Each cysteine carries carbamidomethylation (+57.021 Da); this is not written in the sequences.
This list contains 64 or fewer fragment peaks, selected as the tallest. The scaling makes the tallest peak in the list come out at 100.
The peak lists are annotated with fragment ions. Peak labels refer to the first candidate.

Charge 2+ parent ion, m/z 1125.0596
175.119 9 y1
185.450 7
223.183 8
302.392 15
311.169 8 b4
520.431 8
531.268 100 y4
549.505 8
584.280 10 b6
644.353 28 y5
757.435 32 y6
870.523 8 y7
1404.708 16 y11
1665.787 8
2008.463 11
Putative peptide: APAACLNFNCM[+15.9949]LILLPVCR
Posterior probability: 90%
Also possible: none
Modifications: oxidation on M11; Calculated monoisotopic mass: 2248.0989 Da; Precursor error: +2.6 ppm; Bond coverage: 8 of 18; Protein: NADPH oxidase 2 (CYBB, P04839)

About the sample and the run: Sample organism: Homo sapiens. Proteins were proteolysed with trypsin. Measured on Q Exactive HF.